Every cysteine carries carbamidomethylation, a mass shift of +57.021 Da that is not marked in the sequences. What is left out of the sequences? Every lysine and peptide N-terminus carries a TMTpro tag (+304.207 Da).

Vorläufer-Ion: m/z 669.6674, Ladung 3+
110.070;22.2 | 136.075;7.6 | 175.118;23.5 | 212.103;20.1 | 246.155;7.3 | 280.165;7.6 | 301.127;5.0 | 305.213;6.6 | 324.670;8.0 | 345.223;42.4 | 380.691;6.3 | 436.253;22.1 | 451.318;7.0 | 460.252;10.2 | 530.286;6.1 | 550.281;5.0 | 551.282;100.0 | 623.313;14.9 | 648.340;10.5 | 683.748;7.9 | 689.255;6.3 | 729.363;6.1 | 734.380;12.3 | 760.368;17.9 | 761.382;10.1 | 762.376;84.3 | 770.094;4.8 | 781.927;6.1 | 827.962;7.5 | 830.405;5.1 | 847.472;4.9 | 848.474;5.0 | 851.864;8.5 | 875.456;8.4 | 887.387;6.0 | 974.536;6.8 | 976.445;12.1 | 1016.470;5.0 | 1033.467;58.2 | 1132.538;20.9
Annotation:
| m/z | ion |
|---|---|
| 175.118 | y1 |
| 246.155 | y2 |
| 345.223 | y3 |
| 460.252 | y4 |
| 623.313 | y5 |
| 760.368 | y6 |
| 380.691 | y6 2+ |
| 976.445 | y8 |
| 1033.467 | y9 |
| 1132.538 | y10 |
| 436.253 | b1 |
| 551.282 | b2 |
| 648.340 | b3 |
| 762.376 | b4 |
| 875.456 | b5 |
| 974.536 | b6 |
| 734.380 | a4 |
| 212.103 | int(PN) |
| 301.127 | int(HY) |
| 110.070 | imm(H) |
| 136.075 | imm(Y) |
| 305.213 | tag ion |
Assignment: MDPNIVGSEHYDVAR [0.99]
Modified residues: only the fixed ones
Share of listed intensity explained: 82%
Backbone bonds with an ion: 13 of 14
Protein's organism: Homo sapiens
Observed mass: 2005.980 Da
Order taken from the database: S8-E9

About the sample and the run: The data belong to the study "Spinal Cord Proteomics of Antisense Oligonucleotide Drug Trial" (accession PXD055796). Taxon: Homo sapiens. Sample details: run type: fraction series; material: spinal cord tissue; extract: high-pH reversed-phase peptide fraction; fraction: 56. The enzyme used for digestion was trypsin. Acquired on Orbitrap Astral with HCD.